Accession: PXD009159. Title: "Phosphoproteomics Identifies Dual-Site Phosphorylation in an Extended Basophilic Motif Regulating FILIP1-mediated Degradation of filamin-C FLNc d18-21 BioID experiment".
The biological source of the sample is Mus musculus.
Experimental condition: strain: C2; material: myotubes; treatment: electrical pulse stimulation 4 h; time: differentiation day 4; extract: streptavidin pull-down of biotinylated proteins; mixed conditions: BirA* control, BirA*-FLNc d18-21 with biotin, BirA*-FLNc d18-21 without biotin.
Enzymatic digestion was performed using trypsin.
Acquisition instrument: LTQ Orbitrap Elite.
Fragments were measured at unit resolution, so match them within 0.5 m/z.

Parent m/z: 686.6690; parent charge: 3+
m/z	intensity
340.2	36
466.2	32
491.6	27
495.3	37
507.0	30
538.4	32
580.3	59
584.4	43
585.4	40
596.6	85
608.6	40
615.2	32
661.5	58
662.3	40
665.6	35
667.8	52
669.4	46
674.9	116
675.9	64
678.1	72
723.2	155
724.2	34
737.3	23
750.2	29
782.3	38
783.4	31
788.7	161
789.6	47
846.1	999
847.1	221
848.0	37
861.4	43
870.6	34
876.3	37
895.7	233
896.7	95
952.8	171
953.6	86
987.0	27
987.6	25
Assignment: GPNVDMSR(+10.01)PDIEIEGPEGK(+8.01)
Confidence in the match: good
Chemical formula: C73[13C]12H138N18[15N]6O32S | Calculated monoisotopic mass: 2056.9854 Da | Backbone bonds with an ion: 7 of 18 | Protein: AHNAK nucleoprotein (Ahnak, E9Q616) | Protein positions: 2401-2419 | Observed mass: 2056.985 Da | Order not shown by the fragments: G1-N3, S7-R8, P9-E12, I13-E14, G15-K19
Marked peaks:
340.2	36	unknown
466.2	32	b5-NH3
491.6	27	unknown
495.3	37	y5
507.0	30	unknown
538.4	32	unknown
580.3	59	unknown
584.4	43	unknown
585.4	40	unknown
596.6	85	y11++
608.6	40	unknown
615.2	32	unknown
661.5	58	b12++
662.3	40	unknown
665.6	35	unknown
667.8	52	unknown
669.4	46	unknown
674.9	116	unknown
675.9	64	unknown
678.1	72	unknown
723.2	155	y13++
724.2	34	unknown
737.3	23	y7
750.2	29	unknown
782.3	38	unknown
783.4	31	unknown
788.7	161	y14++
789.6	47	unknown
846.1	999	y15++
847.1	221	unknown
848.0	37	unknown
861.4	43	unknown
870.6	34	unknown
876.3	37	unknown
895.7	233	y16++
896.7	95	unknown
952.8	171	y17++ or b18++
953.6	86	unknown
987.0	27	unknown
987.6	25	unknown